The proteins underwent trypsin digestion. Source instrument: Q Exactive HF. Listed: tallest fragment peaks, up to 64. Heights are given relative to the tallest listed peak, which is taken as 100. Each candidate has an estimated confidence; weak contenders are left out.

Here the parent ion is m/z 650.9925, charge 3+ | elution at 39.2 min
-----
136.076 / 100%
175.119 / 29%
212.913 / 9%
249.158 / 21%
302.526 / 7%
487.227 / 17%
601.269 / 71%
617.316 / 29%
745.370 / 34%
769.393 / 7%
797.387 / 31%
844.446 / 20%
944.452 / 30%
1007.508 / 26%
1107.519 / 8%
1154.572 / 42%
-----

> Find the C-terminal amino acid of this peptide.
It is arginine (R).

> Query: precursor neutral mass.
1949.956 Da, the result of (m/z minus 1.00728) times 3.

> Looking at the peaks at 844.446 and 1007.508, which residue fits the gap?
Spacing 163.062 -> tyrosine (Y), residue mass 163.063.

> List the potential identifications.
1. RTNDNPVFYVQYAHAR, firm, 99%

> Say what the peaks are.
y1 at 175.119 | y5 at 617.316 | y6 at 745.370 | y7 at 844.446 | y8 at 1007.508 | y9 at 1154.572 | b4 at 487.227 | b5 at 601.269 | b7 at 797.387 | b8 at 944.452 | b9 at 1107.519 | a7 at 769.393 | immonium Y at 136.076

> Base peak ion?
At m/z 136.076: immonium Y, corresponding to the immonium ion of tyrosine.